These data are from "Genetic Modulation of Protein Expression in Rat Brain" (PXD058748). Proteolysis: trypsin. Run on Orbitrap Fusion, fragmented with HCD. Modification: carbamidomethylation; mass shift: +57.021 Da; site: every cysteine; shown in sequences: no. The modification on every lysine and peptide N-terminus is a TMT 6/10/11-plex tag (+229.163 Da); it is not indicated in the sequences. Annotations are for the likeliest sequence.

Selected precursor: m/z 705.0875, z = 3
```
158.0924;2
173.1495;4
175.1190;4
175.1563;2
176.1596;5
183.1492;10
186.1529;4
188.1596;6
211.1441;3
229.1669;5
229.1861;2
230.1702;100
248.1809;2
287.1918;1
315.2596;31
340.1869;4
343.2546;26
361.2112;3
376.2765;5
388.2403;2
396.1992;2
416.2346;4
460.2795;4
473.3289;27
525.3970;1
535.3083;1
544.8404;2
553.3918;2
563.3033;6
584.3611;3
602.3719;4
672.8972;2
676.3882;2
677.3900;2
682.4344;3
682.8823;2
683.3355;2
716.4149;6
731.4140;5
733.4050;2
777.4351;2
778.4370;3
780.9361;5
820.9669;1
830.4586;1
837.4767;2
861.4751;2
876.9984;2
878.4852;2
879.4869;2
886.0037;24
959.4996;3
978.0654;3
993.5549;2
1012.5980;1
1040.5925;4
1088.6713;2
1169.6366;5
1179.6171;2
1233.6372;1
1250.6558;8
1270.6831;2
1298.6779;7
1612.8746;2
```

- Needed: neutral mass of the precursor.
  M = (m/z − 1.00728) × 3 = 2112.241 Da.

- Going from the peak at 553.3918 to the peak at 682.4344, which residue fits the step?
  The gap comes to 129.0426. The residue that fits is glutamate (E), residue mass 129.0426.

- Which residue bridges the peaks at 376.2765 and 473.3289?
  The peaks are 97.0524 apart, matching proline (P) with residue mass 97.0528.

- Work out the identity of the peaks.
  y1	376.2765
y2	473.3289
y3	602.3719
y4	731.4140
y5	1088.6713
y5++	544.8404
y7++	672.8972
y8++	716.4149
y9++	780.9361
y10++	837.4767
y11++	886.0037
b1	343.2546
b3	553.3918
b4	682.4344
b10++	820.9669
y3-H2O	584.3611
y11-H2O++	876.9984
a1	315.2596
a3	525.3970
int(PIE)	340.1869
int(PIESQQ)	683.3355
tag ion	230.1702

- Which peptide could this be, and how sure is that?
    IPIESQQKEEPK (prob. 0.99)

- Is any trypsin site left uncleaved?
  The peptide has 1, after K8.

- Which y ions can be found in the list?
  y1, y2, y3, y4, y5, y7, y8, y9, y10 and y11.

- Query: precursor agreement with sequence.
  Calc. m/z 705.0872, error +0.4 ppm.